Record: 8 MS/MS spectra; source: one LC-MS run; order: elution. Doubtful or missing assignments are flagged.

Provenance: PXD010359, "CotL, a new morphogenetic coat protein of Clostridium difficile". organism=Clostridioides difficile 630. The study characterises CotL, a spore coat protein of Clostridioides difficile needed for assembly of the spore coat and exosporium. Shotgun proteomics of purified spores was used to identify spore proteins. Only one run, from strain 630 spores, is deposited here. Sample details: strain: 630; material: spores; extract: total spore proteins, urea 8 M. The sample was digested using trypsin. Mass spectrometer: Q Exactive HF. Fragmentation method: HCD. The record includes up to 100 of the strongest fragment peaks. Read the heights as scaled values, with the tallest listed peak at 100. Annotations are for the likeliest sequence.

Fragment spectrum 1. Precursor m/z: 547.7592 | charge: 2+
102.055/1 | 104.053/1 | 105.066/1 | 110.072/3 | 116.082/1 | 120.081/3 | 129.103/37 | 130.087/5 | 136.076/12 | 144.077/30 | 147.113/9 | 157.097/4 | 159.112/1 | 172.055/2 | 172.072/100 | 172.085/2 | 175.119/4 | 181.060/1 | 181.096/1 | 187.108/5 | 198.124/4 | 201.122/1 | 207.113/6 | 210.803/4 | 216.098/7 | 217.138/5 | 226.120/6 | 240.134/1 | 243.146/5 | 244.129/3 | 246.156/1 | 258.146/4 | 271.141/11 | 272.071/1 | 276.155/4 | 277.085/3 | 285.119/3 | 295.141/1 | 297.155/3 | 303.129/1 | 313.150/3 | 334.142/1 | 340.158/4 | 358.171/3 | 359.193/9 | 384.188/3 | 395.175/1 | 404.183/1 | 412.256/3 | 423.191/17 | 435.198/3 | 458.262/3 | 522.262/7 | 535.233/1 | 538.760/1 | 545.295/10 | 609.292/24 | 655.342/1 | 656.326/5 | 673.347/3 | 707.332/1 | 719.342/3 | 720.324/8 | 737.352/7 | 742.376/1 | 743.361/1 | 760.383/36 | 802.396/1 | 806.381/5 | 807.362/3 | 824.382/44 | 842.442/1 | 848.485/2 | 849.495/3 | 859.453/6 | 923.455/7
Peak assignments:
147.113: y1 +K
276.155: y2 +E
423.191: y3 +M[+15.9949]
522.262: y4 +V
609.292: y5 +S
737.352: y6 +Q
824.382: y7 +S
923.455: y8 +V
172.072: b2 +[+57.0215]-GG
271.141: b3 +V
358.171: b4 +S
129.103: y1-H2O
130.087: y1-NH3
258.146: y2-H2O
359.193: y3-CH4SO
458.262: y4-CH4SO
545.295: y5-CH4SO
719.342: y6-H2O
720.324: y6-NH3
760.383: y7-CH4SO
807.362: y7-NH3
404.183: y7-NH3^2
859.453: y8-CH4SO
340.158: b4-H2O
144.077: a2
243.146: a3
538.760: prec-H2O^2
157.097: internal GV
159.112: internal VS-CO
187.108: internal VS
216.098: internal SQ
226.120: internal GVS-H2O
244.129: internal GVS
277.085: internal M[+15.9949]E
285.119: internal SQS-H2O
303.129: internal SQS
334.142: internal SVM[+15.9949]
102.055: E immonium
104.053: M immonium
Putative IDs:
1) [+57.0215]-GGVSQSVM[+15.9949]EK 70%

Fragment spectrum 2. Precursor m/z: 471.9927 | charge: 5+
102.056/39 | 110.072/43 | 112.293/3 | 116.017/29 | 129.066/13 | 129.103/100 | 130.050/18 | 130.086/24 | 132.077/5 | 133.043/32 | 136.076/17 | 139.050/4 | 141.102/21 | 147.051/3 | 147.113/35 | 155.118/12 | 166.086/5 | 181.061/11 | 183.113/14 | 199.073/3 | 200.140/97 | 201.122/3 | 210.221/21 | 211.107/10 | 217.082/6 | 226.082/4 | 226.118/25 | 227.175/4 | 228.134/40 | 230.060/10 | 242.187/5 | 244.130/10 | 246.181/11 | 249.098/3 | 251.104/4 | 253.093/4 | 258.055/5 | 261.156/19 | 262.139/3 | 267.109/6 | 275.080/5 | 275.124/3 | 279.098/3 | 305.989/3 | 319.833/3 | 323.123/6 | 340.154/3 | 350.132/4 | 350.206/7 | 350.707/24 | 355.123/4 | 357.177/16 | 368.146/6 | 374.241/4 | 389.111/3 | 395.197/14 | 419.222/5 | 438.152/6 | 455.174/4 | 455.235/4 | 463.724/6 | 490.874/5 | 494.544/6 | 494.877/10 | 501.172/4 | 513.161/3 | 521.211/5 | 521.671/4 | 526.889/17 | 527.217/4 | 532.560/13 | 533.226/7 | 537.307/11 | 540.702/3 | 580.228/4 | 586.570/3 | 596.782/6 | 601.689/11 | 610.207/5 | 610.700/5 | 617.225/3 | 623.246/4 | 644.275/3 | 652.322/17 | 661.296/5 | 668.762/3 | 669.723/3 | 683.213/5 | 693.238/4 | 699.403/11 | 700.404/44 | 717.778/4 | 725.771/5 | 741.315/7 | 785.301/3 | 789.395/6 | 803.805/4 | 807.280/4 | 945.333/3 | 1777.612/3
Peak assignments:
147.113: y1 +K
261.156: y2 +N
374.241: y3 +L
537.307: y4 +Y
652.322: y5 +D
789.395: y6 +H
395.197: y6^2
463.724: y7^2 +H
596.782: y9^2 +HE
661.296: y10^2 +E
741.315: y11^2 +C[+57.0215]
494.544: y11^3
532.560: y12^3 +N
228.134: b2 +NI
357.177: b3 +E
129.103: y1-H2O
130.086: y1-NH3
244.130: y2-NH3
211.107: b2-NH3
340.154: b3-NH3
455.174: b4-NH3
200.140: a2
102.056: E immonium
110.072: H immonium
133.043: C(cam) immonium
136.076: Y immonium
494.877: y11^3 iso1
Putative IDs:
1) NIEN[+0.9840]EC[+57.0215]NC[+57.0215]EHEHHDYLNK 65%
2) NIENEC[+57.0215]N[+0.9840]C[+57.0215]EHEHHDYLNK 25%

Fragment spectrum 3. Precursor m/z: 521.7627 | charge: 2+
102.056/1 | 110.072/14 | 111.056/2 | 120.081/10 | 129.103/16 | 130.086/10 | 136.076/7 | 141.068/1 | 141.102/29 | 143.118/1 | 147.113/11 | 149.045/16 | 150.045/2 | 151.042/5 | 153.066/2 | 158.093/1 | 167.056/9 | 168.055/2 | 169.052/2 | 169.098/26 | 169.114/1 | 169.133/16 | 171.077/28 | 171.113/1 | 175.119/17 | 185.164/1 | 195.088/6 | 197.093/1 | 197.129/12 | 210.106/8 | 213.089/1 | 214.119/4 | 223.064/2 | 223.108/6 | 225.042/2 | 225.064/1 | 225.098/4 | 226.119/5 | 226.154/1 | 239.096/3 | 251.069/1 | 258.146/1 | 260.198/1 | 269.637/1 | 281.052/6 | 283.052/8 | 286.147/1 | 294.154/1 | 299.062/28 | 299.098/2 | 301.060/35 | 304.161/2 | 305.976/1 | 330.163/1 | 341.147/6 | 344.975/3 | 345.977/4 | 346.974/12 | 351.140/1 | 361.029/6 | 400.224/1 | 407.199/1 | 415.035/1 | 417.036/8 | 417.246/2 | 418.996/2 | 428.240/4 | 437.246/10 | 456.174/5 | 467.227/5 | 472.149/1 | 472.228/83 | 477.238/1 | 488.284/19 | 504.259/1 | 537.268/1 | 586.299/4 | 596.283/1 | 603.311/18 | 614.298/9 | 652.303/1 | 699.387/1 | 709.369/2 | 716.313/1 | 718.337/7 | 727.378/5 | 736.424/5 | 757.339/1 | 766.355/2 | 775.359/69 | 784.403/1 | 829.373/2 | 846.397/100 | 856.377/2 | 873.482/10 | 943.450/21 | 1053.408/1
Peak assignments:
175.119: y1 +R
304.161: y2 +E
417.246: y3 +L
488.284: y4 +A
603.311: y5 +D
718.337: y6 +D
775.359: y7 +G
846.397: y8 +A
943.450: y9 +P
472.228: y9^2
197.129: b2 +VP
158.093: y1-NH3
400.224: y3-NH3
829.373: y8-NH3
169.133: a2
141.102: internal PA-CO
169.098: internal PA
226.119: internal PAG
341.147: internal PAGD
456.174: internal PAGDD
102.056: E immonium
Putative IDs:
1) VPAGDDALER 99%
Matched intensity: 54%
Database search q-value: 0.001
Residues whose order the peaks leave open: none

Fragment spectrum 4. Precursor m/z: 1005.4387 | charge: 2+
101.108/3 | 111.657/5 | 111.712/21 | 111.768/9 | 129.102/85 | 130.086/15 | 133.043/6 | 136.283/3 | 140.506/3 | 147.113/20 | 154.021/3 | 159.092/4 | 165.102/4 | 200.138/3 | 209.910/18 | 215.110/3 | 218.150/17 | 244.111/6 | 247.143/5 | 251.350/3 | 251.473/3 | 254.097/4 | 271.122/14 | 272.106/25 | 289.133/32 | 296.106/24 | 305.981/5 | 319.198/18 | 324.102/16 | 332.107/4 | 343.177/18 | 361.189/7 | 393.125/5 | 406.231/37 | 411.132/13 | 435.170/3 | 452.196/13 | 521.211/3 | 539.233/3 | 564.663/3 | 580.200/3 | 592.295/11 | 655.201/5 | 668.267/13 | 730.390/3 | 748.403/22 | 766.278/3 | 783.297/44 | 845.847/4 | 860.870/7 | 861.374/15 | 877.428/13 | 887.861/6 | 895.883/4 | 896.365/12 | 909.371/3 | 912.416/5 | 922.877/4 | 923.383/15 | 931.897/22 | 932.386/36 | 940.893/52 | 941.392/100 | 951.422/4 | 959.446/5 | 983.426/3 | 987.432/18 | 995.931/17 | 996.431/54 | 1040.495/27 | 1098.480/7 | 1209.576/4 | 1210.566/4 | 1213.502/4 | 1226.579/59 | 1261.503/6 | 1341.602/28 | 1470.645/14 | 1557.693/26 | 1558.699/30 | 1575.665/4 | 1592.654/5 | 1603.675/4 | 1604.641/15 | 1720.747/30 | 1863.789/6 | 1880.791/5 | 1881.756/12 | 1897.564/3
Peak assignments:
147.113: y1 +K
218.150: y2 +A
319.198: y3 +T
406.231: y4 +S
592.295: y6 +GE
748.403: y7 +R
877.428: y8 +E
1040.495: y9 +Y
1226.579: y10 +W
1341.602: y11 +D
1470.645: y12 +E
1557.693: y13 +S
1720.747: y14 +Y
860.870: y14^2
1880.791: y15 +C[+57.0215]
940.893: y15^2
289.133: b2 +KC[+57.0215]
452.196: b3 +Y
539.233: b4 +S
668.267: b5 +E
783.297: b6 +D
1261.503: b9 +WYE
1603.675: b12 +RGE
845.847: b13^2 +S
896.365: b14^2 +T
931.897: b15^2 +A
129.102: y1-H2O
130.086: y1-NH3
200.138: y2-H2O
730.390: y7-H2O
1209.576: y10-NH3
932.386: y15-NH3^2
271.122: b2-H2O
272.106: b2-NH3
435.170: b3-NH3
521.211: b4-H2O
766.278: b6-NH3
887.861: b14-NH3^2
922.877: b15-H2O^2
923.383: b15-NH3^2
101.108: a1
1575.665: a12
995.931: prec-H2O^2
996.431: prec-NH3^2
296.106: internal C[+57.0215]Y-CO
324.102: internal C[+57.0215]Y
332.107: internal SED
393.125: internal C[+57.0215]YS-H2O
411.132: internal C[+57.0215]YS
133.043: C(cam) immonium
159.092: W immonium
861.374: y14^2 iso1
941.392: y15^2 iso1
1558.699: y13 iso1
Putative IDs:
1) KC[+57.0215]YSEDWYERGESTAK at M+1 99%
Matched intensity: 82%
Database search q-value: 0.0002
Residues whose order the peaks leave open: G11-E12

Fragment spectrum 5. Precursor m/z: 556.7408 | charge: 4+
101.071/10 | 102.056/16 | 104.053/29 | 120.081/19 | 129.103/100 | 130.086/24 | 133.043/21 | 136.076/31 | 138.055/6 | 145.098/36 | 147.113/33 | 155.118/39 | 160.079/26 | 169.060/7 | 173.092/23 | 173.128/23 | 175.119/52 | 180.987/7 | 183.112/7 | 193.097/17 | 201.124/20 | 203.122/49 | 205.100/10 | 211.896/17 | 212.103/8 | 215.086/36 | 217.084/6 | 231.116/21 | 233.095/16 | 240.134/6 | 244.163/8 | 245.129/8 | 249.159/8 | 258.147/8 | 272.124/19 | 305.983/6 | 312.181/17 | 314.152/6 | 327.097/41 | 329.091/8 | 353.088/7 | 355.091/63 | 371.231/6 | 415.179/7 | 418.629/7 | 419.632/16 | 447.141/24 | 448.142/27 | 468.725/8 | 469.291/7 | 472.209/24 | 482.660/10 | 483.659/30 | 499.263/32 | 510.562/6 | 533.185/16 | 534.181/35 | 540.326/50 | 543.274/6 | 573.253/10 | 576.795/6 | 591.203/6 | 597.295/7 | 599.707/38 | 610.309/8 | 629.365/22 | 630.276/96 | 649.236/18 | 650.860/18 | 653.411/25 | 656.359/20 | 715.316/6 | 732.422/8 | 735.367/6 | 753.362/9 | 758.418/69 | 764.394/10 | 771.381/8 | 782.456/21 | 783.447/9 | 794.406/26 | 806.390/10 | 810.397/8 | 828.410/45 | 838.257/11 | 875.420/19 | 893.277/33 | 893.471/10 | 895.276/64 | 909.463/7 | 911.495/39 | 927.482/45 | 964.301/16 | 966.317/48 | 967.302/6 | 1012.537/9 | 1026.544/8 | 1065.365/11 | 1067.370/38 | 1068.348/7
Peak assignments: none
Putative IDs: no peptide assigned

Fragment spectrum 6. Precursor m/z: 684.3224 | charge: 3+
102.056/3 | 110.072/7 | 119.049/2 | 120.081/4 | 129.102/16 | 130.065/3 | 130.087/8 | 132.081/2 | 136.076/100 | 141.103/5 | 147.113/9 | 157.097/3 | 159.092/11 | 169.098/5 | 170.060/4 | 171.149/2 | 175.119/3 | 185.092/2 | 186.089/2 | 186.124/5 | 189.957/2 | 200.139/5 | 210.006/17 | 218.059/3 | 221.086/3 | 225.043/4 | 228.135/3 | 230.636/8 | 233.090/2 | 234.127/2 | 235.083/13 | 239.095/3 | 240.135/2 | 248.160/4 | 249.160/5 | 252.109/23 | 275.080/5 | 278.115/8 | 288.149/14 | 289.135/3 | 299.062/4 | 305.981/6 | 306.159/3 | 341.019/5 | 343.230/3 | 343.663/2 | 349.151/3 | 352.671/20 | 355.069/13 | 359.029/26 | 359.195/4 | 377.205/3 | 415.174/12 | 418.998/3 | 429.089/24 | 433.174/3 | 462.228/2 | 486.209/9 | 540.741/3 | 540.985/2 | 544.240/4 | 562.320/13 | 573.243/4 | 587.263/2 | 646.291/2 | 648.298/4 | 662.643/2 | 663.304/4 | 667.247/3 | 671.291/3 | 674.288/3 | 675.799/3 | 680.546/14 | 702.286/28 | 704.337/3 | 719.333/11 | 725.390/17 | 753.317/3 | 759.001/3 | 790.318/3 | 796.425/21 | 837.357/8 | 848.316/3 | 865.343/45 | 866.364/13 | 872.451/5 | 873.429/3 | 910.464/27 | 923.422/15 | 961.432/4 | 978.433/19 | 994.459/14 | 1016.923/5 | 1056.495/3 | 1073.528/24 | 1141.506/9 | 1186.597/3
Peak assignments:
147.113: y1 +K
248.160: y2 +T
377.205: y3 +E
562.320: y4 +K[+57.0215]
725.390: y5 +Y
796.425: y6 +A
910.464: y7 +N
1073.528: y8 +Y
1186.597: y9 +I
252.109: b2 +NH
415.174: b3 +Y
486.209: b4 +A
573.243: b5 +S
702.286: b6 +E
865.343: b7 +Y
433.174: b7^2
978.433: b8 +I
1141.506: b9 +Y
129.102: y1-H2O
130.087: y1-NH3
359.195: y3-H2O
1056.495: y8-NH3
235.083: b2-NH3
278.115: b5-H2O^2
848.316: b7-NH3
674.288: a6
837.357: a7
186.089: internal NA
349.151: internal YNA
102.056: E immonium
110.072: H immonium
136.076: Y immonium
Putative IDs:
1) NHYASEYIYNAYK[+57.0215]ETK 75%

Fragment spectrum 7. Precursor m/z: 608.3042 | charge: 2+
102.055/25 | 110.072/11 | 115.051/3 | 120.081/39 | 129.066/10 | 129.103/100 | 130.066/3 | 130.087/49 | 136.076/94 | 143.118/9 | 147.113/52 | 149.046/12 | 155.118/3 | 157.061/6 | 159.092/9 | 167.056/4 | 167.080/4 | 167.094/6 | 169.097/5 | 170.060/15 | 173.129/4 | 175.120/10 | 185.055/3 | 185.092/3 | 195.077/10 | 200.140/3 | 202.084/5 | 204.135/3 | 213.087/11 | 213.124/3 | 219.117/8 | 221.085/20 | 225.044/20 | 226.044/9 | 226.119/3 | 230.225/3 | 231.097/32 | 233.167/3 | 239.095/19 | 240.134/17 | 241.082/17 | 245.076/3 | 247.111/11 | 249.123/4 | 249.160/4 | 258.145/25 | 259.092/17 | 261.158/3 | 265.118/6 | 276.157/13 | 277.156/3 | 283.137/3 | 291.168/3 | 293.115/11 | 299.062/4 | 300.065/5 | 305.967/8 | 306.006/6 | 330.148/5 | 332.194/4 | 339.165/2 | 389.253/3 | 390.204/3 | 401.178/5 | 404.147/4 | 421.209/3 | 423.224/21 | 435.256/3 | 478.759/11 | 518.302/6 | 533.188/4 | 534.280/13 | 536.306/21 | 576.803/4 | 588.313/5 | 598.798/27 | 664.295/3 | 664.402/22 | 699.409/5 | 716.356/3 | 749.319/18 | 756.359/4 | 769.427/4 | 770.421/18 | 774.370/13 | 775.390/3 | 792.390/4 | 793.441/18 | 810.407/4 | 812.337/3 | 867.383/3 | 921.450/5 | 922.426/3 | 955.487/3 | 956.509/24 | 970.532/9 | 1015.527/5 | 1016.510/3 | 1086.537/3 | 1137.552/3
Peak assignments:
147.113: y1 +K
276.157: y2 +E
423.224: y3 +F
536.306: y4 +L
664.402: y5 +K
793.441: y6 +E
956.509: y7 +Y
478.759: y7^2
259.092: b2 +EE
129.103: y1-H2O
130.087: y1-NH3
258.145: y2-H2O
518.302: y4-H2O
534.280: y8-H2O^2
241.082: b2-H2O
404.147: b3-H2O
533.188: b4-H2O
774.370: b6-H2O
922.426: b7-NH3
102.055: a1
231.097: a2
598.798: prec-H2O^2
233.167: internal LF-CO
261.158: internal LF
265.118: internal EY-CO
293.115: internal EY
389.253: internal KLF
390.204: internal LFE
421.209: internal YEK
120.081: F immonium
136.076: Y immonium
Putative IDs:
1) EEYEKLFEK at M+1 99%
Matched intensity: 61%
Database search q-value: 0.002
Residues whose order the peaks leave open: none

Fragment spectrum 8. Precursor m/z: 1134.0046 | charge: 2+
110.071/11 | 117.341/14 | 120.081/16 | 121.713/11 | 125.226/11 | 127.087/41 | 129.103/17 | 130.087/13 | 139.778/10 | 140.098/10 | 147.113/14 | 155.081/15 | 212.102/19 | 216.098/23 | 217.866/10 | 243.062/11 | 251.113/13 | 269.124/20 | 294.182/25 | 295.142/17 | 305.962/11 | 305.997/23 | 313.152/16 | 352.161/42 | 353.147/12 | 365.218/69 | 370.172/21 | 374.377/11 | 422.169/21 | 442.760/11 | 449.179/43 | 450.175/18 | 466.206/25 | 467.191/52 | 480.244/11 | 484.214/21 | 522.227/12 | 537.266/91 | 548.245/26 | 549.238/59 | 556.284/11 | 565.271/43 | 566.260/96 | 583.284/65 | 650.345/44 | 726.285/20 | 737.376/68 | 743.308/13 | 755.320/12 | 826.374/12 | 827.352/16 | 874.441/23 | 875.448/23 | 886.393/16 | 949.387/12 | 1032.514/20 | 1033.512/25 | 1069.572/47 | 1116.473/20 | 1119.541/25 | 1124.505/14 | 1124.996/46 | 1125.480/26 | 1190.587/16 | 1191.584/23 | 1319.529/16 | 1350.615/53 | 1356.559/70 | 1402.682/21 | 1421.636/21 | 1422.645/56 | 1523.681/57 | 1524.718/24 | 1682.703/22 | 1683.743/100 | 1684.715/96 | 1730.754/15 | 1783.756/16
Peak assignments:
147.113: y1 +K
294.182: y2 +F
365.218: y3 +A
480.244: y4 +D
537.266: y5 +G
650.345: y6 +I
737.376: y7 +S
874.441: y8 +H
1032.514: y10 +GT
1119.541: y11 +S
1190.587: y12 +A
1350.615: y13 +C[+57.0215]
1421.636: y14 +A
1682.703: y16 +C[+57.0215]T
155.081: b2 +GP
269.124: b3 +N
370.172: b4 +T
484.214: b5 +N
583.284: b6 +V
743.308: b7 +C[+57.0215]
129.103: y1-H2O
130.087: y1-NH3
251.113: b3-H2O
352.161: b4-H2O
353.147: b4-NH3
466.206: b5-H2O
467.191: b5-NH3
565.271: b6-H2O
566.260: b6-NH3
726.285: b7-NH3
127.087: a2
1124.505: prec-NH3^2
212.102: internal PN
216.098: internal NT
295.142: internal PNT-H2O
313.152: internal PNT
110.071: H immonium
120.081: F immonium
875.448: y8 iso1
1033.512: y10 iso1
1191.584: y12 iso1
1422.645: y14 iso1
Putative IDs:
1) GPNTNVC[+57.0215]TAC[+57.0215]ASGTHSIGDAFK at M+2 99%
Matched intensity: 57%
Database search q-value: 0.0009
Residues whose order the peaks leave open: G1-P2, G13-T14